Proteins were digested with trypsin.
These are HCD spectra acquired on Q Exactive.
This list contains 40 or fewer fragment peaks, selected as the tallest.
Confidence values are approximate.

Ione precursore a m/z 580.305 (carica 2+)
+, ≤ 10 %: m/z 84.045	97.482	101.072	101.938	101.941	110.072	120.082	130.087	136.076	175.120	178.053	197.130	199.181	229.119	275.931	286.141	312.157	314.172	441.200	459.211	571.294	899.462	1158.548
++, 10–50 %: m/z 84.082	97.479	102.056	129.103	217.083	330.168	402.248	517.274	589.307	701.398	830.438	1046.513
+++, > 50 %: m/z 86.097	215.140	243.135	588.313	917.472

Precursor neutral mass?
Subtract 1.00728 from the m/z and multiply the result by 2: 1158.595 Da.

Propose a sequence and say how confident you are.
LESELADINR
Confidence in the match: high, 99%
Alternatives: nothing close

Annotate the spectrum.
84.045 (E-H2O immonium) | 86.097 (L/I immonium) | 102.056 (E immonium) | 175.120 (y1) | 215.140 (a2) | 217.083 (int ES) | 229.119 (int DI) | 243.135 (b2) | 312.157 (b3-H2O) | 314.172 (int ELA) | 330.168 (b3) | 402.248 (y3) | 441.200 (b4-H2O) | 459.211 (b4) | 517.274 (y4) | 571.294 (precursor-H2O²⁺) | 588.313 (y5) | 701.398 (y6) | 830.438 (y7) | 899.462 (y8-H2O) | 917.472 (y8) | 1046.513 (y9)

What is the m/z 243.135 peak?
m/z 243.135 is identified as b2, representing the first 2 residues (LE), charge 1+.